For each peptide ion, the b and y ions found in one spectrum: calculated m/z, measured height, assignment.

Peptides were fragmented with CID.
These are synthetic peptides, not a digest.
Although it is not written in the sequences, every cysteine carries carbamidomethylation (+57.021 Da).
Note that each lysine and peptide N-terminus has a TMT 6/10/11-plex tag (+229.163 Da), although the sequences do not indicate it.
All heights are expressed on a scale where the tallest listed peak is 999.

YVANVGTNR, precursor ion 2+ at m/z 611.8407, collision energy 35
1048.562 (390) b8;
934.520 (250) b7;
833.472 (330) b6;
830.448 (999) y8;
776.450 (669) b5;
731.379 (729) y7;
677.382 (839) b4;
660.342 (220) y6;
563.339 (380) b3;
546.299 (140) y5;
492.302 (559) b2;
447.231 (180) y4;
393.234 (729) b1;
390.210 (30) y3;
366.193 (60) y7^2;
289.162 (30) y2;
273.653 (20) y5^2;
175.119 (40) y1

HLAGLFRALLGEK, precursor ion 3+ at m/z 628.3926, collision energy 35
1321.831 (10) b10;
1208.747 (10) b9;
1024.625 (10) b7;
868.524 (60) b6;
859.545 (190) y6;
788.508 (120) y5;
758.974 (999) y12^2;
754.451 (250) b12^2;
721.456 (160) b5;
702.432 (589) y11^2;
689.930 (40) b11^2;
675.424 (260) y4;
666.914 (260) y10^2;
661.419 (100) b10^2;
638.403 (50) y9^2;
608.372 (150) b4;
604.877 (120) b9^2;
581.861 (60) y8^2;
562.340 (480) y3;
551.350 (130) b3;
548.335 (90) b8^2;
512.816 (160) b7^2;
508.327 (40) y7^2;
505.318 (120) y2;
480.313 (160) b2;
434.766 (10) b6^2;
376.276 (270) y1;
367.229 (220) b1;
361.232 (20) b5^2;
304.690 (40) b4^2;
188.642 (20) y1^2

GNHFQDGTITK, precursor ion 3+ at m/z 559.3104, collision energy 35
1086.517 (10) b8;
991.562 (40) y7;
928.447 (10) b6;
863.504 (190) y6;
813.421 (20) b5;
748.477 (220) y5;
695.370 (20) y10^2;
691.455 (130) y4;
685.362 (160) b4;
650.828 (220) b10^2;
638.348 (20) y9^2;
600.304 (330) b9^2;
590.407 (410) y3;
569.819 (50) y8^2;
543.762 (659) b8^2;
538.294 (569) b3;
496.285 (90) y7^2;
493.238 (280) b7^2;
477.323 (999) y2;
464.727 (470) b6^2;
407.214 (370) b5^2;
401.235 (50) b2;
376.276 (350) y1;
374.742 (10) y5^2;
343.185 (140) b4^2;
269.650 (40) b3^2

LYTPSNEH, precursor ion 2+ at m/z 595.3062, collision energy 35
1034.536 (999) b7;
905.493 (240) b6;
847.358 (50) y7;
791.450 (130) b5;
684.295 (50) y6;
607.365 (360) b3;
583.247 (160) y5;
506.318 (140) b2;
486.194 (70) y4;
399.162 (40) y3;
343.254 (90) b1;
285.119 (40) y2

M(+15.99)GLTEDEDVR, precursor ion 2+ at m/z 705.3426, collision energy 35
1136.498 (856) b8;
892.428 (428) b6;
633.284 (143) y5;
518.257 (571) y4;
274.187 (999) y2

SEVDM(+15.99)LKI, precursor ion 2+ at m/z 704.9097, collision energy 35
749.479 (599) y4;
660.340 (999) b4;
639.362 (799) b7^2;
446.245 (200) b2

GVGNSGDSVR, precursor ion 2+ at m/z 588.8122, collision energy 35
1002.505 (130) b9;
903.437 (130) b8;
890.433 (40) y9;
816.405 (999) b7;
791.364 (120) y8;
734.343 (30) y7;
701.378 (60) b6;
644.357 (60) b5;
620.300 (30) y6;
557.324 (579) b4;
533.268 (50) y5;
476.246 (20) y4;
443.282 (60) b3;
386.260 (80) b2;
361.219 (749) y3;
287.192 (70) b1;
274.187 (20) y2;
175.119 (100) y1

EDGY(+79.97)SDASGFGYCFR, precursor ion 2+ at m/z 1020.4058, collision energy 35
1865.693 (30) b14;
1718.624 (20) b13;
1681.599 (50) y14;
1566.572 (380) y13;
1558.594 (60) b12;
1509.550 (20) y12;
1395.530 (40) b11;
1338.509 (110) b10;
1266.521 (80) y11;
1191.440 (40) b9;
1179.489 (60) y10;
1134.419 (30) b8;
1064.462 (999) y9;
1047.387 (140) b7;
993.425 (150) y8;
976.350 (909) b6;
906.393 (150) y7;
861.323 (30) b5;
849.371 (100) y6;
841.303 (10) y14^2;
774.291 (70) b4;
702.303 (150) y5;
645.281 (60) y4;
633.764 (10) y11^2;
531.261 (30) b3;
482.218 (60) y3;
474.240 (500) b2;
359.213 (90) b1;
322.187 (10) y2

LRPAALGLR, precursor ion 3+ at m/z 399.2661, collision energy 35
908.588 (150) b7;
738.482 (10) b5;
697.436 (320) y7;
600.383 (100) y6;
529.346 (380) y5;
511.340 (999) b8^2;
499.355 (100) b2;
458.309 (400) y4;
454.798 (709) b7^2;
427.272 (20) y8^2;
426.287 (110) b6^2;
369.745 (90) b5^2;
349.221 (160) y7^2;
345.224 (360) y3;
343.254 (130) b1;
334.226 (50) b4^2;
298.708 (10) b3^2;
288.203 (20) y2;
250.181 (450) b2^2;
229.658 (50) y4^2;
175.119 (280) y1

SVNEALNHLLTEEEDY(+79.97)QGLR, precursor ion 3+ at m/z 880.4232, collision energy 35
1796.785 (20) y14;
1545.683 (60) y12;
1432.599 (310) y11;
1320.747 (350) b10;
1319.515 (420) y10;
1233.075 (310) b19^2;
1218.467 (180) y9;
1207.663 (80) b9;
1176.533 (230) b18^2;
1162.034 (60) y19^2;
1148.023 (110) b17^2;
1112.500 (30) y18^2;
1094.579 (90) b8;
1089.425 (210) y8;
1083.993 (170) b16^2;
1055.478 (120) y17^2;
990.957 (110) y16^2;
962.479 (380) b15^2;
960.382 (210) y7;
957.520 (559) b7;
955.438 (100) y15^2;
904.965 (210) b14^2;
898.896 (80) y14^2;
843.477 (629) b6;
841.875 (490) y13^2;
840.444 (559) b13^2;
831.340 (839) y6;
775.922 (250) b12^2;
773.345 (140) y12^2;
730.393 (290) b5;
716.313 (460) y5;
711.401 (120) b11^2;
660.877 (699) b10^2;
659.356 (330) b4;
609.737 (30) y9^2;
604.335 (959) b9^2;
547.793 (999) b8^2;
545.216 (70) y8^2;
530.314 (90) b3;
480.695 (20) y7^2;
473.283 (260) y4;
416.271 (50) b2;
345.224 (30) y3;
317.202 (20) b1;
288.203 (20) y2

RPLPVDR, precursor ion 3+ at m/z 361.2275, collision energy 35
486.267 (333) y4;
454.282 (999) b6^2;
396.768 (83) b5^2;
243.637 (166) y4^2;
175.119 (416) y1